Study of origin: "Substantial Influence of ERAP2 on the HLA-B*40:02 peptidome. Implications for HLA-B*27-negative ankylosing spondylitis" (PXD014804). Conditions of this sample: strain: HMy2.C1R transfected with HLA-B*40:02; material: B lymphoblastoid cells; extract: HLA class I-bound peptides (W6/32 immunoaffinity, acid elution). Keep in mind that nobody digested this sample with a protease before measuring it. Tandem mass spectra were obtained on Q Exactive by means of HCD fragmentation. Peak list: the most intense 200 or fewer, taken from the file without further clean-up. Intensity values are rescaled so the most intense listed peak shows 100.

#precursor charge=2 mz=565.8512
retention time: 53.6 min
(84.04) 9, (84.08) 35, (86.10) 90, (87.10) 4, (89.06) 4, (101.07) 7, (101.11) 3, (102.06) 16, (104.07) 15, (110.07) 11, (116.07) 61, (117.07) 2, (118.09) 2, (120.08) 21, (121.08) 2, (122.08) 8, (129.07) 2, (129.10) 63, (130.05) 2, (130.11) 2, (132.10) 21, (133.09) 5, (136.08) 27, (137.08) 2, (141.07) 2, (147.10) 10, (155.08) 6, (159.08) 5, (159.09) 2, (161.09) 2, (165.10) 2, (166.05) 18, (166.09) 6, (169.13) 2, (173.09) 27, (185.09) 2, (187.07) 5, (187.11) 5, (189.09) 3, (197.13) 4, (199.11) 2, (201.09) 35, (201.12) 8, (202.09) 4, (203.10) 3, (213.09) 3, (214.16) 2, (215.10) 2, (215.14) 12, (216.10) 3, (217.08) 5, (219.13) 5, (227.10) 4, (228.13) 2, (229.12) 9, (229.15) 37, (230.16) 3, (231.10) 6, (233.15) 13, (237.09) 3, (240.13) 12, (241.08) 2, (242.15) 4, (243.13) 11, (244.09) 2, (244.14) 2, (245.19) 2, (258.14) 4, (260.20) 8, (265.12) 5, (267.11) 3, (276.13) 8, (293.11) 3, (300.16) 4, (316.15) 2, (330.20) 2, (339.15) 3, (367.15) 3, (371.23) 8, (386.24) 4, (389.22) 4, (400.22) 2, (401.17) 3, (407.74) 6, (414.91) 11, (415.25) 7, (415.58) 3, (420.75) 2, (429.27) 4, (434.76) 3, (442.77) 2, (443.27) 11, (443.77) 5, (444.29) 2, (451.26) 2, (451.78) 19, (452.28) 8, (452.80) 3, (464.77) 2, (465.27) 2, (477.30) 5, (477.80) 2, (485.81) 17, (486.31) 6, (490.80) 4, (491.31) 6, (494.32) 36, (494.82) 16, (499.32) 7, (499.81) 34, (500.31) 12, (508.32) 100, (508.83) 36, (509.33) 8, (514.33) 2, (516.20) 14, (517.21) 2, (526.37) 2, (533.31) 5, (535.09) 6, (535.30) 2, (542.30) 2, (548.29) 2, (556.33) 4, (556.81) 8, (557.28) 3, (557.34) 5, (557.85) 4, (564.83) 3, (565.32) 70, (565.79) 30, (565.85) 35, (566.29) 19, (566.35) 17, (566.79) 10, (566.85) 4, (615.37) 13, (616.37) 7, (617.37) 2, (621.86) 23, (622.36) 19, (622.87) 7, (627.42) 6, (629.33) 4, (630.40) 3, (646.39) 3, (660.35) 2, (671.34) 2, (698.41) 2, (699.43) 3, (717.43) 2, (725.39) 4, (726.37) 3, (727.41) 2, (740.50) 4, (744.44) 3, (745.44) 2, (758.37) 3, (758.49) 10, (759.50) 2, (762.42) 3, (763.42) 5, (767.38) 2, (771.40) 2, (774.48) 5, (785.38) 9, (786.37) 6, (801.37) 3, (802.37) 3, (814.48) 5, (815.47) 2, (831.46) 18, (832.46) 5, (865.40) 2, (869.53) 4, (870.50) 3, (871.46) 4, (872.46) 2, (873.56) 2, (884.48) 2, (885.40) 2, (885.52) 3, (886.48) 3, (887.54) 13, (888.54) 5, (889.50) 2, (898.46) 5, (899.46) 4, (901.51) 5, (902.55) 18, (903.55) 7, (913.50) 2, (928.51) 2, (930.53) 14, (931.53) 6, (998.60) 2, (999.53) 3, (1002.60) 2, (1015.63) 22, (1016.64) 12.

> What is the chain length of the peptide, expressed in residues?
Its length is 9 residues.

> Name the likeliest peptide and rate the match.
1. KEKKIFQIP - 99%

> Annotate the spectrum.
y1 (116.07), y2 (229.15), y7 (873.56), y8 (1002.60), b2 (258.14), b3 (386.24), b4 (514.33), b5 (627.42), b6 (774.48), b7 (902.55), b7^2 (451.78), b8 (1015.63), b8^2 (508.32), b2-18 (240.13), b7-17 (885.52), b8-17 (998.60), b8-18^2 (499.32), b8-17^2 (499.81), a1 (101.11), prec-17^2 (557.34), prec^2 (565.85), imm E-18 (84.04), imm K-17 (84.08), imm L/I (86.10), imm Q (101.07), imm E (102.06), imm F (120.08), imm L/I 13C (87.10), y1 13C (117.07), imm F 13C (121.08), y2 13C (230.16), b7^2 13C (452.28), b8-17^2 13C (500.31), prec^2 13C (566.35), b7 13C (903.55), b8 13C (1016.64)
Another precursor seems to contribute: AEVSQNIEKL/2 at m/z 565.81, with y1 (132.10), b2 (201.09), y2 (260.20), b3 (300.16), y5 (616.37), y7 (831.46), y8 (930.53)